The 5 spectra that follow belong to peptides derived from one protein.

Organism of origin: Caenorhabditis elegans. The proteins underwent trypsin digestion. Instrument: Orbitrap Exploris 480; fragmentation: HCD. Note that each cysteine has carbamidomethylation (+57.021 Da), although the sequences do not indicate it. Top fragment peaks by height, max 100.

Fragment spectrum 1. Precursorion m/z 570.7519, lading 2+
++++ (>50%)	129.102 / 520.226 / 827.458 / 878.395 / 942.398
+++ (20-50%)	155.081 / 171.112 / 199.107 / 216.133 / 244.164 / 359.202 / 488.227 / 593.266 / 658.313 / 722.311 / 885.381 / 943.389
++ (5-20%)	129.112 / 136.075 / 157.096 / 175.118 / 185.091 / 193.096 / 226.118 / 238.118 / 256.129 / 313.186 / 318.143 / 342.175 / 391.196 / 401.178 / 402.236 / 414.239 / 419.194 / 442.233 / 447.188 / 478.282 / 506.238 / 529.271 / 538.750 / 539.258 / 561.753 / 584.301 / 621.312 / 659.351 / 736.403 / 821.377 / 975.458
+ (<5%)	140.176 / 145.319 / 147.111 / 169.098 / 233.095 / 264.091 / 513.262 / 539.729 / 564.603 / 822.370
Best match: TPGYESM(+15.99)PSR, probability 99%
Fragment matches: 129.112 [immonium R], 136.075 [immonium Y], 155.081 [internal PG], 157.096 [internal PS-CO], 171.112 [a2], 175.118 [y1], 185.091 [internal PS], 199.107 [b2], 238.118 [b3-H2O], 256.129 [b3], 318.143 [internal PGY], 342.175 [y3-NH3], 359.202 [y3], 391.196 [a4], 401.178 [b4-H2O], 419.194 [b4], 447.188 [internal PGYE], 488.227 [y4-H2O], 506.238 [y4], 520.226 [y9^2], 529.271 [y5-CH4SO], 538.750 [parent-CH4SO^2], 561.753 [parent-H2O^2], 593.266 [y5], 658.313 [y6-CH4SO], 722.311 [y6], 821.377 [y7-CH4SO], 878.395 [y8-CH4SO], 885.381 [y7], 942.398 [y8]

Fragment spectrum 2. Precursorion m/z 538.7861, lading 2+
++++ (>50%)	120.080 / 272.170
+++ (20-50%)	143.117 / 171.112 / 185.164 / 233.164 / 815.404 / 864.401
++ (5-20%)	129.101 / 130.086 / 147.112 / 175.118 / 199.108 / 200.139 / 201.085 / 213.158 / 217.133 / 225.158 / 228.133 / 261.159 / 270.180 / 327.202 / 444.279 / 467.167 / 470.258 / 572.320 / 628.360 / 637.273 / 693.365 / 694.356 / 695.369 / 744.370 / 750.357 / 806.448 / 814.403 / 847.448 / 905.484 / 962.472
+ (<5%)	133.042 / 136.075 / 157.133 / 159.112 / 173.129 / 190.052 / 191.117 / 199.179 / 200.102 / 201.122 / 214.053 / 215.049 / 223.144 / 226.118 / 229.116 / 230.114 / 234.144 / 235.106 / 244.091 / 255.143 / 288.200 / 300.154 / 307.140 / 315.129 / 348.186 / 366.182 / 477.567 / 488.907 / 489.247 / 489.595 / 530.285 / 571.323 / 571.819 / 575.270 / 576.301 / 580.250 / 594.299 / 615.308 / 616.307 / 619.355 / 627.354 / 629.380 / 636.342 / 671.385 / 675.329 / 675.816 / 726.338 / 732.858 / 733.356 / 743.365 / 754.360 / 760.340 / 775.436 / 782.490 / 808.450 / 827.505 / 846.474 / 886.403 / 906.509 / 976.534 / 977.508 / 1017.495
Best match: VINIGLCCK, probability 90%
Fragment matches: 129.101 [y1-H2O], 130.086 [y1-NH3], 133.042 [immonium C(cam)], 147.112 [y1], 185.164 [a2], 213.158 [b2], 307.140 [y2], 327.202 [b3], 467.167 [y3], 489.247 [y8^2], 580.250 [y4], 637.273 [y5], 750.357 [y6], 864.401 [y7], 977.508 [y8]

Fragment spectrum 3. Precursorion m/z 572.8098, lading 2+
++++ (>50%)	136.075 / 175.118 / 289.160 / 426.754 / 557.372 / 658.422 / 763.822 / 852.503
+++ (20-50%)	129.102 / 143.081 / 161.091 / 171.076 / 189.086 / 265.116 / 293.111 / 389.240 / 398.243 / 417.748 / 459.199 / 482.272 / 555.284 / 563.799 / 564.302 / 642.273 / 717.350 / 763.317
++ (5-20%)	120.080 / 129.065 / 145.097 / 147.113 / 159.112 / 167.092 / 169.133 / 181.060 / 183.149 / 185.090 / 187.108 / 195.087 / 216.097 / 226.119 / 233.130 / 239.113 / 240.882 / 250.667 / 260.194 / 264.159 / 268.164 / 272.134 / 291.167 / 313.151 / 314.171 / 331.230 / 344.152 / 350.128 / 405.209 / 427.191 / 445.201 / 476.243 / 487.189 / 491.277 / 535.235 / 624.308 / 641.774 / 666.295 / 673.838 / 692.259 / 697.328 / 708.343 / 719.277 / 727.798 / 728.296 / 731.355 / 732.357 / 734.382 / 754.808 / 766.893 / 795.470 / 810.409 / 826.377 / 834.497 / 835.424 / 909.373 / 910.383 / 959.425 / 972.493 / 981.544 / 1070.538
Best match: YEGHTGLIVR, probability 99%
Fragment matches: 136.075 [immonium Y], 167.092 [internal GH-CO], 175.118 [y1], 195.087 [internal GH], 239.113 [internal HT], 265.116 [a2], 293.111 [b2], 350.128 [b3], 389.240 [y7-H2O^2], 398.243 [y7^2], 417.748 [y8-H2O^2], 426.754 [y8^2], 459.199 [a4], 482.272 [y9-H2O^2], 487.189 [b4], 491.277 [y9^2], 557.372 [y5], 563.799 [parent-H2O^2], 564.302 [parent-NH3^2], 658.422 [y6], 795.470 [y7], 834.497 [y8-H2O], 852.503 [y8], 981.544 [y9]

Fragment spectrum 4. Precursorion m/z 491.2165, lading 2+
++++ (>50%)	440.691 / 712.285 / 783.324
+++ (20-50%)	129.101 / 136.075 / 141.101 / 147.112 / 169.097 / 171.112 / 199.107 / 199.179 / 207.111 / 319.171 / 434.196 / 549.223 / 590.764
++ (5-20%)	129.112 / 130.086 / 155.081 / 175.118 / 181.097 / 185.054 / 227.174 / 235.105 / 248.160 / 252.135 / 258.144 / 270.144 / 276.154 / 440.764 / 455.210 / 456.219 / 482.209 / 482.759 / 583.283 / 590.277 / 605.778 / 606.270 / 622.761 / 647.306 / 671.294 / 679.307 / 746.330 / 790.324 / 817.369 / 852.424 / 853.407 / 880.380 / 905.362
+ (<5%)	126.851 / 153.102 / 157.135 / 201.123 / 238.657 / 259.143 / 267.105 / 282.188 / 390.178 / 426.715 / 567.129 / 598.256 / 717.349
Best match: TPAYDDSGR, probability 99%
Fragment matches: 129.112 [immonium R], 136.075 [immonium Y], 141.101 [internal PA-CO], 169.097 [internal PA], 171.112 [a2], 175.118 [y1], 181.097 [b2-H2O], 199.107 [b2], 207.111 [internal AY-CO], 235.105 [internal AY], 252.135 [b3-H2O], 270.144 [b3], 319.171 [y3], 434.196 [y4], 440.691 [y8^2], 482.209 [parent-H2O^2], 549.223 [y5], 712.285 [y6], 783.324 [y7], 880.380 [y8]

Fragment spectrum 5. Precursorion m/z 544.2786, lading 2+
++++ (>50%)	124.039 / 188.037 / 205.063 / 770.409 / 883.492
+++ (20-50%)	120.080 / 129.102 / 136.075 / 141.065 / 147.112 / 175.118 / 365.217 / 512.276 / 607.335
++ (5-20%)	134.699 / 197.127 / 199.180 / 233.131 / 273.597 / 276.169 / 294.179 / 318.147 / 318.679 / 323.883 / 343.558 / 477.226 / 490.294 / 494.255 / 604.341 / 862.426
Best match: GM(+15.99)IYIEAFK, probability 99%
Fragment matches: 120.080 [immonium F], 129.102 [y1-H2O], 136.075 [immonium Y], 141.065 [b2-CH4SO], 147.112 [y1], 205.063 [b2], 276.169 [y2-H2O], 294.179 [y2], 318.147 [b3], 365.217 [y3], 477.226 [y4-NH3], 494.255 [y4], 512.276 [parent-CH4SO^2], 607.335 [y5], 770.409 [y6], 883.492 [y7]

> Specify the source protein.
Transcription elongation factor SPT5 (spt-5, Q21338).

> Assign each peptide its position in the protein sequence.
GMIYIEAFK (229-237), YEGHTGLIVR (486-495), TPAYDDSGR (910-918), TPGYESMPSR (919-928), VINIGLCCK (1195-1203).

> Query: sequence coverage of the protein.
They cover 47 of 1208 residues (4%).